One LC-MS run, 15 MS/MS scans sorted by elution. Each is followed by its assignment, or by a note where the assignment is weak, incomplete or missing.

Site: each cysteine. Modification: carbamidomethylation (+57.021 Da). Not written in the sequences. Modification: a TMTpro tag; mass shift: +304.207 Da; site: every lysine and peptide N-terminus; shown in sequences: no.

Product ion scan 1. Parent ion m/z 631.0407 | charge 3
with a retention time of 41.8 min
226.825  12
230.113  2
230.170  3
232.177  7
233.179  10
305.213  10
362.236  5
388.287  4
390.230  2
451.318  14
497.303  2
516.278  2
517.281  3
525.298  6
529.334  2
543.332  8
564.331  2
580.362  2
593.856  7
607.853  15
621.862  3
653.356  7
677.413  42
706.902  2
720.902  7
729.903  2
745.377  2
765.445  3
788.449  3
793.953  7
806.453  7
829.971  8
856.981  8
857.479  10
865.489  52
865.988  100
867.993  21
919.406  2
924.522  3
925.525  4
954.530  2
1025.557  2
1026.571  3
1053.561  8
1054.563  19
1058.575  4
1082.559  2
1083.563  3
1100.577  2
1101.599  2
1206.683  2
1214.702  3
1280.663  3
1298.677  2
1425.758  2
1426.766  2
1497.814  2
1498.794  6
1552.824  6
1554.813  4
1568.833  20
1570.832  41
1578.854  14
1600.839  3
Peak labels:
451.318,y1 +K
580.362,y2 +E
677.413,y3 +P
806.453,y4 +E
765.445,y7++ +YQK
362.236,b1 +G
525.298,b2 +Y
653.356,b3 +Q
543.332,b4++ +K
1214.702,b5 +E
607.853,b5++
720.902,b7++ +PE
788.449,y4-H2O
497.303,a2
305.213,whole tag
Top hit: GYQKEPEK, secure
Modified residues: only the fixed ones
Elemental formula: C67[13C]21H142N14[15N]6O24
Bonds covered: 7 of 7
Order taken from the database: none

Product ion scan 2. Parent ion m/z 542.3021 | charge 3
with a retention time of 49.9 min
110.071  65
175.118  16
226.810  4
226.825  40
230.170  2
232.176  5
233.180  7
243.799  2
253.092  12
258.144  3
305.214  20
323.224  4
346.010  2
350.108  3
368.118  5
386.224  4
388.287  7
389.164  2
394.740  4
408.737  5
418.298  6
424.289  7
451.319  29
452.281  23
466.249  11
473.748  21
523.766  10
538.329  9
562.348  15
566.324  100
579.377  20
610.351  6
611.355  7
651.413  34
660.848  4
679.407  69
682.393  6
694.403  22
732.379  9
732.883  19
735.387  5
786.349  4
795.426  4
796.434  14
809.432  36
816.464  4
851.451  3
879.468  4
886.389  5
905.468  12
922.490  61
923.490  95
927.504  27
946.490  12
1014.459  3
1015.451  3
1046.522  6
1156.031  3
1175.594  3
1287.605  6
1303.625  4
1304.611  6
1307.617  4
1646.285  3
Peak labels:
451.319,y1 +K
579.377,y2 +Q
694.403,y3 +D
809.432,y4 +D
946.490,y5 +H
473.748,y5++
452.281,b1 +F
566.324,b2 +N
679.407,b3 +I
816.464,b4 +H
408.737,b4++
466.249,b5++ +D
1046.522,b6 +D
523.766,b6++
562.348,y2-NH3
424.289,a1
538.329,a2
651.413,a3
253.092,int HD
368.118,int HDD
110.071,imm(H)
305.214,whole tag
Top hit: FNIHDDQK, secure
Modified residues: only the fixed ones
Elemental formula: C60[13C]14H115N15[15N]4O21
Bonds covered: 7 of 7
Order taken from the database: none

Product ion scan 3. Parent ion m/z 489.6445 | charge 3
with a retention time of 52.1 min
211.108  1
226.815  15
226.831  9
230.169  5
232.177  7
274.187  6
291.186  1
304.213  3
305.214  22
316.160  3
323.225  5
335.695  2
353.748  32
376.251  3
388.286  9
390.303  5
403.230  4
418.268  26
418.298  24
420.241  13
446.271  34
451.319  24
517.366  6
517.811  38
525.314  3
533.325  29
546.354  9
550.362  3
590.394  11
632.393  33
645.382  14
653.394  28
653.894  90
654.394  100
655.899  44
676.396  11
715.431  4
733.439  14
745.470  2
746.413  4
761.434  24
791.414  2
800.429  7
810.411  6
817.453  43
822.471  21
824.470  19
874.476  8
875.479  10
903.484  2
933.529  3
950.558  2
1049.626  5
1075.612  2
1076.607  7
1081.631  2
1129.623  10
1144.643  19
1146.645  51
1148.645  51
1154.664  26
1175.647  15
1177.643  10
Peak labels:
451.319,y1 +K
304.213,y2++ +R
353.748,y3++ +V
418.268,y4++ +E
950.558,y5 +D
1049.626,y6 +V
525.314,y6++
418.298,b1 +I
517.366,b2 +V
632.393,b3 +D
761.434,b4 +E
590.394,y2-NH3
933.529,y5-NH3
390.303,a1
733.439,a4
305.214,whole tag
Top hit: IVDEVRK, probable
Modified residues: only the fixed ones
Elemental formula: C53[13C]14H117N13[15N]4O18
Bonds covered: 6 of 6
Order taken from the database: none

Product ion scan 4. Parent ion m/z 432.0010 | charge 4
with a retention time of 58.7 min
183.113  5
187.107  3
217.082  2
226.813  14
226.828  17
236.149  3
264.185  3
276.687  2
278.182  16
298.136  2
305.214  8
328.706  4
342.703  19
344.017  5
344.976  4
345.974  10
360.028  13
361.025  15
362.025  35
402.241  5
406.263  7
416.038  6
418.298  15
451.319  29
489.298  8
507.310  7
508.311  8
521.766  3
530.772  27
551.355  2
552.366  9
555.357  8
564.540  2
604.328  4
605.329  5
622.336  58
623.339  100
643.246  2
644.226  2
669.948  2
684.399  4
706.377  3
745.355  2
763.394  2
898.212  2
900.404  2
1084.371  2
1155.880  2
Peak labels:
451.319,y1 +K
552.366,y2 +T
276.687,y2++
418.298,b1 +L
555.357,b2 +H
278.182,b2++
684.399,b3 +E
342.703,b3++
530.772,b7++
521.766,b7-H2O++
305.214,whole tag
Top hit: LHEFGGDITK, secure
Modified residues: only the fixed ones
Elemental formula: C66[13C]14H127N15[15N]4O22
Bonds covered: 6 of 9
Order taken from the database: F4-D7

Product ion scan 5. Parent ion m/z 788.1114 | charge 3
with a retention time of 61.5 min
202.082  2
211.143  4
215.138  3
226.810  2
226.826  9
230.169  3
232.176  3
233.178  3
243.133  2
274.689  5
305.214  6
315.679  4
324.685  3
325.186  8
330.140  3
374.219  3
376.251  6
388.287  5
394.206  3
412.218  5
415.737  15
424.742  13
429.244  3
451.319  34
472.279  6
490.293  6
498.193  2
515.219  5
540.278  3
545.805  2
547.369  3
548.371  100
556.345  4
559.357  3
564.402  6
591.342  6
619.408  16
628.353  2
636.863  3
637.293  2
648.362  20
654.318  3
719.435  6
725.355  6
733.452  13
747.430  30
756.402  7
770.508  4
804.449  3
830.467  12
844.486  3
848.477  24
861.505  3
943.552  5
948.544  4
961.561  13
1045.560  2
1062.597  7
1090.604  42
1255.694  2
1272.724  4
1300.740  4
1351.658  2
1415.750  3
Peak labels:
451.319,y1 +K
548.371,y2 +P
274.689,y2++
619.408,y3 +A
733.452,y4 +N
861.505,y5 +Q
948.544,y6 +S
1272.724,y9 +PIN
636.863,y9++
376.251,b1 +A
490.293,b2 +N
591.342,b3 +T
648.362,b4 +G
747.430,b5 +V
848.477,b6 +T
961.561,b7 +L
1090.604,b8 +E
1300.740,b10 +PI
844.486,y5-NH3
1045.560,y7-NH3
1255.694,y9-NH3
628.353,y9-NH3++
472.279,b2-H2O
830.467,b6-H2O
943.552,b7-H2O
719.435,a5
202.082,int NS
211.143,int PI
215.138,int TL
243.133,int LE
325.186,int PIN
330.140,int NSQ
412.218,int PINS
540.278,int PINSQ
654.318,int PINSQN
305.214,whole tag
Top hit: ANTGVTLEPINSQNAPK, secure
Modified residues: only the fixed ones
Elemental formula: C90[13C]14H174N24[15N]4O33
Bonds covered: 15 of 16
Order taken from the database: P9-I10

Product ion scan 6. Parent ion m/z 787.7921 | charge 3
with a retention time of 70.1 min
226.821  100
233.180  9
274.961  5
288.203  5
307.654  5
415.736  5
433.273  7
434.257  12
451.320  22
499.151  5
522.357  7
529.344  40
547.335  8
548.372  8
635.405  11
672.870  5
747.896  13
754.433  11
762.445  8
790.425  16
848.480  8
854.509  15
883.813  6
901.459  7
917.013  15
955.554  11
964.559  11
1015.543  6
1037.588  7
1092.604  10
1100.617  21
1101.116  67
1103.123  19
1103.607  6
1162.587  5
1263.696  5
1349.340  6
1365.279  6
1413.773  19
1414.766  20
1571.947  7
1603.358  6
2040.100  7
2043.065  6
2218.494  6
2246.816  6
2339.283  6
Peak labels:
288.203,y2 +LR
529.344,y4 +LQ
854.509,y7 +PLD
955.554,y8 +T
1571.947,y11 +PSK
964.559,y15++
434.257,b1 +E
547.335,b2 +I
790.425,b5 +GGE
754.433,b9++
917.013,b12++ +PLD
1037.588,b14++ +LQ
Top hit: EIGGEPSKTPLDLQLR, probable
Modified residues: only the fixed ones
Elemental formula: C92[13C]14H179N23[15N]4O32
Bonds covered: 7 of 15
Order taken from the database: G3-E5, P6-K8, P10-D12, L13-Q14, L15-R16

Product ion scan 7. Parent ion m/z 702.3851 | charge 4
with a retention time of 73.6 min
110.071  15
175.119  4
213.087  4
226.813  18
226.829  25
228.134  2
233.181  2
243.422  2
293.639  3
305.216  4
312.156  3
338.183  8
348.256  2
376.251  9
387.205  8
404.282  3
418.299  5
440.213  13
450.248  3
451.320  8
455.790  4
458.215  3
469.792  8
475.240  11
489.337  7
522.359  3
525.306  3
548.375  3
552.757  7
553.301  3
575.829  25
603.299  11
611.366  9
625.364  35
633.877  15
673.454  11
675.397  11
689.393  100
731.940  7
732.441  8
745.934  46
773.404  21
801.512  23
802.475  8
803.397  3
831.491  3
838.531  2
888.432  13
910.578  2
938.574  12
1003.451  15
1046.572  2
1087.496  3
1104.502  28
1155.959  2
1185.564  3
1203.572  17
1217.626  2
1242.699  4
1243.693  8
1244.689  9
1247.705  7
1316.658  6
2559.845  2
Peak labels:
175.119,y1 +R
338.183,y2 +Y
475.240,y3 +H
603.299,y4 +Q
773.404,y6 +GL
387.205,y6++
888.432,y7 +D
1003.451,y8 +D
1104.502,y9 +T
552.757,y9++
1203.572,y10 +V
1316.658,y11 +I
376.251,b1 +A
489.337,b2 +I
673.454,b4 +LA
801.512,b5 +Q
938.574,b6 +H
469.792,b6++
575.829,b8++ +PD
625.364,b9++ +V
689.393,b10++ +Q
745.934,b11++ +I
802.475,b12++ +I
458.215,y3-NH3
293.639,y4-NH3++
1185.564,y10-H2O
348.256,a1
910.578,a6
213.087,int PD
228.134,int VQ
312.156,int PDV
440.213,int PDVQ
450.248,int LAQH
553.301,int PDVQI
110.071,imm(H)
305.216,whole tag
Top hit: AILAQHPDVQIIVTDDGLQHYR, secure
Modified residues: only the fixed ones
Elemental formula: C119[13C]7H201N33[15N]2O37
Bonds covered: 18 of 21
Order taken from the database: L3-A4, P7-D8, G17-L18

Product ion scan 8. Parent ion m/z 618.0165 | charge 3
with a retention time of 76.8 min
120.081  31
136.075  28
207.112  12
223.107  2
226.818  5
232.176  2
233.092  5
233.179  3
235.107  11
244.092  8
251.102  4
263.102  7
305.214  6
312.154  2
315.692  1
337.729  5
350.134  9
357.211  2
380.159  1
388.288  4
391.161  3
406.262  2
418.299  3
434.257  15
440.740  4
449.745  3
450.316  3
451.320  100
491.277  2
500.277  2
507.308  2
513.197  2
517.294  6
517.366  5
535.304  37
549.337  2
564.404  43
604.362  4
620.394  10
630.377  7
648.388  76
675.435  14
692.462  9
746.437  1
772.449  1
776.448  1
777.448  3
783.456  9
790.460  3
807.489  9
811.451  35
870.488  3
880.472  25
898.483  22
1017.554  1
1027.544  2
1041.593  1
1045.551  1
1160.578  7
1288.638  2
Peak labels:
451.320,y1 +K
564.404,y2 +L
692.462,y3 +Q
807.489,y4 +D
1041.593,y6 +SF
434.257,b1 +E
535.304,b2 +T
648.388,b3 +L
811.451,b4 +Y
898.483,b5 +S
1045.551,b6 +F
1160.578,b7 +D
1288.638,b8 +Q
675.435,y3-NH3
790.460,y4-NH3
517.294,b2-H2O
630.377,b3-H2O
880.472,b5-H2O
1027.544,b6-H2O
406.262,a1
507.308,a2
620.394,a3
783.456,a4
870.488,a5
1017.554,a6
207.112,int SF-CO
223.107,int YS-CO
233.092,int YS-H2O
235.107,int SF
244.092,int DQ
251.102,int YS
263.102,int FD
350.134,int SFD
391.161,int FDQ
513.197,int YSFD
120.081,imm(F)
136.075,imm(Y)
305.214,whole tag
Top hit: ETLYSFDQLK, secure
Modified residues: only the fixed ones
Elemental formula: C73[13C]14H136N14[15N]4O25
Bonds covered: 9 of 9
Order taken from the database: none

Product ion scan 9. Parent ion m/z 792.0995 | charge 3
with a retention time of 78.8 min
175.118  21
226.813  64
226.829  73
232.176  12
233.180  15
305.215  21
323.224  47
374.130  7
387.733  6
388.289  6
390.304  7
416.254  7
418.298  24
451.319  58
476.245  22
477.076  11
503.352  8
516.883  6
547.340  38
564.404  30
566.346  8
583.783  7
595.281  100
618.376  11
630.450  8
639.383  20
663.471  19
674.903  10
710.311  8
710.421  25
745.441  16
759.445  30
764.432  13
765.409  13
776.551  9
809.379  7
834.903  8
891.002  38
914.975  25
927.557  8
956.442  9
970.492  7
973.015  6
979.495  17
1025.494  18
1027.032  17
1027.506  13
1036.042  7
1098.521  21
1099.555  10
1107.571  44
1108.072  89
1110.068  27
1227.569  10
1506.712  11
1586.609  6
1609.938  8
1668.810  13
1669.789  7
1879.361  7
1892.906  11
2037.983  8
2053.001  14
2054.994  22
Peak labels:
451.319,y1 +K
564.404,y2 +I
663.471,y3 +V
776.551,y4 +L
503.352,b2 +VV
618.376,b3 +D
765.409,b4 +M[Oxidation]
1025.494,b6 +ME
305.215,whole tag
Top hit: VVDM[Oxidation]METGSNDVLVIK, uncertain; else VVDM[Oxidation]METGSNDVIVIK, outside chance
The sequence fits with Ile and with Leu.

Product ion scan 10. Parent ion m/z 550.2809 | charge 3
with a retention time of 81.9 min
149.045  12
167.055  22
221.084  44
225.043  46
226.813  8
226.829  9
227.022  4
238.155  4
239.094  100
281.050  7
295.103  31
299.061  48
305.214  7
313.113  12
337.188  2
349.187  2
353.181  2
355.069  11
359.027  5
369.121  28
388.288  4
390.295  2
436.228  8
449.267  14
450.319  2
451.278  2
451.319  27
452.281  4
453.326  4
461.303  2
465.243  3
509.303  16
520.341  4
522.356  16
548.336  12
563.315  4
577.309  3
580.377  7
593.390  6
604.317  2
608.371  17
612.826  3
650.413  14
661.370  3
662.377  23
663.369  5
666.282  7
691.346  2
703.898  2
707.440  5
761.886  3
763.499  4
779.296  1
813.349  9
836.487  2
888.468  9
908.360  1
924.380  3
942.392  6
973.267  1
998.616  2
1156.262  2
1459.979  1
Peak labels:
436.228,y3 +NFR
666.282,y5 +DD
813.349,y6 +F
942.392,y7 +E
452.281,b1 +F
509.303,b2 +G
608.371,b3 +V
707.440,b4 +V
836.487,b5 +E
924.380,y7-H2O
580.377,a3
305.214,whole tag
Top hit: FGVVEFDDNFR, probable
Modified residues: only the fixed ones
Elemental formula: C70[13C]7H110N16[15N]2O22
Bonds covered: 7 of 10
Order taken from the database: N9-R11

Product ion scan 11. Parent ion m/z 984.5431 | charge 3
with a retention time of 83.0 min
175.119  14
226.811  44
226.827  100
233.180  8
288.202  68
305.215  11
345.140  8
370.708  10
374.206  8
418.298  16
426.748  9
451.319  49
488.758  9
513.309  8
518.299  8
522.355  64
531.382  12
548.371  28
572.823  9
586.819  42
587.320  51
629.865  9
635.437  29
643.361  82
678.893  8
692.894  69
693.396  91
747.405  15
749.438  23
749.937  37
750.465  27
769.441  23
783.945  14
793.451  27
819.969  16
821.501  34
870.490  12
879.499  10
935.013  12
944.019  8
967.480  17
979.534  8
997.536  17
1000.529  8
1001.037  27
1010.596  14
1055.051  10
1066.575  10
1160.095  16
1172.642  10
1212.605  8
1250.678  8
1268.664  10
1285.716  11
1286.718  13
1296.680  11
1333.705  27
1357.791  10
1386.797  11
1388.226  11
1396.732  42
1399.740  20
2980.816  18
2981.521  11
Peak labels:
451.319,y1 +K
522.355,y2 +A
635.437,y3 +I
750.465,y4 +D
821.501,y5 +A
1296.680,y9
747.405,b4
374.206,b4++
488.758,b6++ +QT
586.819,b8++ +PV
1285.716,b9 +L
643.361,b9++
692.894,b10++ +V
749.438,b11++ +I
1000.529,b16++
783.945,b12-H2O++
345.140,int DQT
305.215,whole tag
587.320,b8++ M+1
693.396,b10++ M+1
749.937,b11++ M+1
1286.718,b9 M+1
Top hit: NRGDQTPVLVISATENMADIAK, secure
Modified residues: only the fixed ones
Elemental formula: C114[13C]14H217N31[15N]4O41S
Bonds covered: 13 of 21
Order taken from the database: N1-D4, Q5-T6, P7-V8, S12-A13, T14-N16

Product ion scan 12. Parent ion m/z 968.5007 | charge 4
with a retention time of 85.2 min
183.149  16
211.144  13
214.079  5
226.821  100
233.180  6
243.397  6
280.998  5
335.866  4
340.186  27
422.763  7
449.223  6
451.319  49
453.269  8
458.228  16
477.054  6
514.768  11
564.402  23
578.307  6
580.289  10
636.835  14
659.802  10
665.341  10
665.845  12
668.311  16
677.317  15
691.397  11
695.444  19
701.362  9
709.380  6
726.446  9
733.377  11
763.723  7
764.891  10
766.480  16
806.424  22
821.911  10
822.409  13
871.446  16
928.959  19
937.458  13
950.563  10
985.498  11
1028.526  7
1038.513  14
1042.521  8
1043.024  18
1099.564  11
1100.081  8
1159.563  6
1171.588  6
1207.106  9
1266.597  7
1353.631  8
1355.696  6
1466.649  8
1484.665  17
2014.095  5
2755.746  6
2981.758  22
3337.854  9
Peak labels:
451.319,y1 +K
564.402,y2 +L
695.444,y3 +M
766.480,y4 +A
458.228,b6++
1028.526,b7 +I
514.768,b7++
1159.563,b8 +M
580.289,b8++
636.835,b9++ +L
665.341,b10++ +G
764.891,b12++ +AQ
821.911,b13++ +N
871.446,b14++ +V
928.959,b15++ +D
985.498,b16++ +L
1042.521,b17++ +N
449.223,b6-H2O++
665.845,b10++ M+1
822.409,b13++ M+1
1043.024,b17++ M+1
Top hit: EAEGSHIMLGAQNVDLNLSGAFTGETSAAMLK, probable
Modified residues: only the fixed ones
Elemental formula: C154[13C]14H274N40[15N]4O55S2
Bonds covered: 15 of 31
Order taken from the database: E1-H6, A11-Q12, L18-A28

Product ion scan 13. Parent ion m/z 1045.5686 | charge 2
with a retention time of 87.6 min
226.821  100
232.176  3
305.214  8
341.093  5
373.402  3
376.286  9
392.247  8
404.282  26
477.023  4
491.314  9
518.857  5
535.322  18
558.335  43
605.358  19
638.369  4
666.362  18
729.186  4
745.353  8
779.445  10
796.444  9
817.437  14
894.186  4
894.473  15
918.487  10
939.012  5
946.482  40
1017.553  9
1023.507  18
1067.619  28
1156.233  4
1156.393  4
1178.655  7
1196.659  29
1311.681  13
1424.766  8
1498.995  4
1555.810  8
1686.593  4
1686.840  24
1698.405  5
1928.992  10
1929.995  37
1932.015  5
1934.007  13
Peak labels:
558.335,y5
1067.619,y10
1196.659,y11 +E
1311.681,y12 +D
1424.766,y13 +I
1555.810,y14 +M
1686.840,y15 +M
404.282,b1 +V
535.322,b2 +M
666.362,b3 +M
779.445,b4 +I
894.473,b5 +D
1023.507,b6 +E
1178.655,y11-H2O
376.286,a1
638.369,a3
305.214,whole tag
Top hit: VMMIDEPAILDQAIAR, probable
Modified residues: only the fixed ones
Elemental formula: C85[13C]7H157N21[15N]2O27S2
Bonds covered: 7 of 15
Order taken from the database: P7-D11, Q12-R16

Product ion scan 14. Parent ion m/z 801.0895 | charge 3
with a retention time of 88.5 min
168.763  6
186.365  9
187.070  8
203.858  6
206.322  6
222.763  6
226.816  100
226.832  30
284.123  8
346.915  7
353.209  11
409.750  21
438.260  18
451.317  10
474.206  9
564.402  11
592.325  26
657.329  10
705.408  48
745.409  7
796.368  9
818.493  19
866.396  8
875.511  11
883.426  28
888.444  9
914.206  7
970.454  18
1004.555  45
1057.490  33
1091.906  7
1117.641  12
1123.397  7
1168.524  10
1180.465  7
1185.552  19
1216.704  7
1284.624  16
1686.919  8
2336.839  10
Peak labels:
657.329,y5
883.426,y7 +PE
970.454,y8 +S
1057.490,y9 +S
1185.552,y10 +Q
1284.624,y11 +V
592.325,b3 +ASE
705.408,b4 +L
818.493,b5 +L
875.511,b6 +G
1004.555,b7 +E
1117.641,b8 +I
1216.704,b9 +V
866.396,y7-NH3
1168.524,y10-NH3
187.070,int GE
Top hit: ASELLGEIVQSSPEFTYAR, secure
Modified residues: only the fixed ones
Elemental formula: C101[13C]7H170N24[15N]2O35
Bonds covered: 11 of 18
Order taken from the database: A1-E3, P13-E14, F15-R19

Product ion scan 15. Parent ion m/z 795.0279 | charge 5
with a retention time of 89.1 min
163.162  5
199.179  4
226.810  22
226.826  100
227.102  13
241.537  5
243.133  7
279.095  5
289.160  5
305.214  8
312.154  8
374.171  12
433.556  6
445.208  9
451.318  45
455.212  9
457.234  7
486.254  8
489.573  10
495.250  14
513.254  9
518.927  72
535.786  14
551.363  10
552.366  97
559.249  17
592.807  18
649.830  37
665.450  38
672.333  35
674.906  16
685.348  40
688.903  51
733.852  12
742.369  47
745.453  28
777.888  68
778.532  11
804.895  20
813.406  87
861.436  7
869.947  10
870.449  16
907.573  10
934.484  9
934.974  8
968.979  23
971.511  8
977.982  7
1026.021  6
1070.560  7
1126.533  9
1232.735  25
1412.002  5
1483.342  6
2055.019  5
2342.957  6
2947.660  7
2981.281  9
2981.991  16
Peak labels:
451.318,y1 +K
552.366,y2 +T
665.450,y3 +I
778.532,y4 +L
907.573,y5 +E
1232.735,y8 +PVE
486.254,b5++
1070.560,b6 +V
535.786,b6++
592.807,b7++ +N
649.830,b8++ +N
433.556,b8+++
685.348,b9++ +A
457.234,b9+++
742.369,b10++ +N
495.250,b10+++
777.888,b11++ +A
518.927,b11+++
813.406,b12++ +A
869.947,b13++ +L
977.982,b15++ +ES
733.852,b10-NH3++
804.895,b12-NH3++
861.436,b13-NH3++
968.979,b15-H2O++
1026.021,b16-NH3++
227.102,int PE
243.133,int LE
374.171,int PEF
445.208,int PEFA
455.212,int PVEE
559.249,int PEFAN
672.333,int PEFANL
305.214,whole tag
870.449,b13++ M+1
Top hit: HHQTYVNNANAALESLPEFANLPVEELITK, secure
Modified residues: only the fixed ones
Elemental formula: C166[13C]14H282N42[15N]4O54
Bonds covered: 16 of 29
Order taken from the database: H1-Y5, E14-S15, L16-L22, P23-E25

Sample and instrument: Proteins were subjected to digestion with trypsin. Mass spectrometer used: Orbitrap Fusion Lumos.